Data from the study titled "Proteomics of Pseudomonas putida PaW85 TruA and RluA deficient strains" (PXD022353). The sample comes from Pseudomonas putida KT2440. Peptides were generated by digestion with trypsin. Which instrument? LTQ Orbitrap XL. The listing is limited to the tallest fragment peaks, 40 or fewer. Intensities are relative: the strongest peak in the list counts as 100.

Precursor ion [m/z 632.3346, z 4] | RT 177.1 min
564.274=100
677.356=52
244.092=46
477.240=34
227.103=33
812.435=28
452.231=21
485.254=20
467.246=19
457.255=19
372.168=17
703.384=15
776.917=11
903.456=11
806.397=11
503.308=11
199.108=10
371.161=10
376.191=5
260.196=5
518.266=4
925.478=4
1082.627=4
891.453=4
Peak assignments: 376.191 y3; 477.240 y4; 564.274 y5; 677.356 y6; 806.397 y7; 903.456 y8; 452.231 y8^2; 244.092 b2; 703.384 b13^2; 776.917 b14^2; 812.435 b15^2; 925.478 b17^2; 199.108 int(PE-CO); 227.103 int(PE)
Plausible peptides:
  DQLNAALKPHGLFFAPELSTSNR (0.90)
Modifications: none | Chemical formula: C113H176N32O34 | Theoretical neutral mass: 2525.3027 Da | Error: +2.6 ppm | Bond coverage: 9 of 22 | Source protein: D-2-hydroxyglutarate dehydrogenase (ydiJ, Q88EH0) | Organism: Pseudomonas putida | Precursor neutral mass: 2525.309 Da